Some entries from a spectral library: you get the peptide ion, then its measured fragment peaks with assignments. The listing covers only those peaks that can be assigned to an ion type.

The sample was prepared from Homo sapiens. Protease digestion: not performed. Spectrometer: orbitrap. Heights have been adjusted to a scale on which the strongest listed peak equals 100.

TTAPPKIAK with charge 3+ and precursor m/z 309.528
• 70.066=93 imm P
• 74.061=51 y1++
• 84.082=28 imm K-NH3
• 86.097=17 imm L/I
• 129.103=33 y1-H2O+
• 130.087=21 y1-NH3+
• 147.113=7 y1+
• 175.108=8 a2+
• 185.093=5 b2-H2O+
• 200.139=4 y2-H2O+
• 203.103=10 b2+
• 218.150=6 y2+
• 278.696=3 y5++
• 323.209=5 PPK internal
• 331.234=7 y3+
• 339.238=4 PKI internal
• 362.740=3 y7++
• 410.277=4 PKIA internal
• 556.385=40 y5+
• 653.434=100 y6+
Chance of being right: 99%

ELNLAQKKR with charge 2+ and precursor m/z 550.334
• 84.045=2 imm E-H2O
• 84.082=1 imm K-NH3
• 86.097=5 imm L/I
• 101.072=1 imm Q
• 102.056=2 a1+
• 175.120=12 y1+
• 200.140=2 LN-CO internal
• 215.140=18 a2+
• 225.124=5 b2-H2O+
• 228.135=3 LN internal
• 243.135=5 b2+
• 303.214=4 y2+
• 339.167=14 b3-H2O+
• 357.178=10 b3+
• 431.312=5 y3+
• 452.251=3 b4-H2O+
• 470.267=1 b4+
• 523.292=2 b5-H2O+
• 541.828=3 precursor-NH3++
• 559.369=13 y4+
• 613.381=2 y5-NH3+
• 630.405=35 y5+
• 743.489=17 y6+
• 840.506=10 y7-NH3+
• 857.535=44 y7+
• 925.553=1 b8+
• 953.590=2 y8-NH3+
• 970.609=13 y8+
• 1099.662=100 precursor+
Chance of being right: 99%